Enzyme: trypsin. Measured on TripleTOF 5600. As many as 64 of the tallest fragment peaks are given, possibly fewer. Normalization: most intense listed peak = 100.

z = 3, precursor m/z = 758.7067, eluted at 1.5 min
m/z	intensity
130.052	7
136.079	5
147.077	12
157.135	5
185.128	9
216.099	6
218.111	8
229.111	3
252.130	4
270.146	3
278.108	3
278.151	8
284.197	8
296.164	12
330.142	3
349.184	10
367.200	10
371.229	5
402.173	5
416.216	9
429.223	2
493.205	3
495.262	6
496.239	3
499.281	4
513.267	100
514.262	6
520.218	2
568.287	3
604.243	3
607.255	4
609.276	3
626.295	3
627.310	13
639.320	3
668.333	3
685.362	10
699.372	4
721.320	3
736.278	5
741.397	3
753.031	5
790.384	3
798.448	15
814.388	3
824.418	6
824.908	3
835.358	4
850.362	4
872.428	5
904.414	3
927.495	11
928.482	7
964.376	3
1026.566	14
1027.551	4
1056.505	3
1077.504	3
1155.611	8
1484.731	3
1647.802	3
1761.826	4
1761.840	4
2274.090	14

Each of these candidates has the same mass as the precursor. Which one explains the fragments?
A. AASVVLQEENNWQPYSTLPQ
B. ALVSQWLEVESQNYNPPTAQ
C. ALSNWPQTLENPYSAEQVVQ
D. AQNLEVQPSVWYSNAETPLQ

B. Matched fragment ions of the b and y series: 3 for A, 19 for B, 2 for C and 1 for D.

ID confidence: secure, 99%
Labelled peaks:
m/z 147.077: y1+
m/z 218.111: y2+
m/z 416.216: y4+
m/z 513.267: y5+
m/z 627.310: y6+
m/z 790.384: y7+
m/z 904.414: y8+
m/z 185.128: b2+
m/z 284.197: b3+
m/z 371.229: b4+
m/z 499.281: b5+
m/z 685.362: b6+
m/z 798.448: b7+
m/z 927.495: b8+
m/z 1026.566: b9+
m/z 1155.611: b10+
m/z 1484.731: b13+
m/z 1647.802: b14+
m/z 1761.840: b15+
m/z 130.052: y1-NH3+
m/z 495.262: y5-H2O+
m/z 496.239: y5-NH3+
m/z 668.333: b6-NH3+
m/z 157.135: a2+
m/z 753.031: precursor-NH3+++
m/z 216.099: SQ internal
m/z 270.146: PTA internal
m/z 330.142: SQN internal
m/z 367.200: PPTA internal
m/z 493.205: SQNY internal
m/z 520.218: QNYN internal
m/z 136.079: imm. Y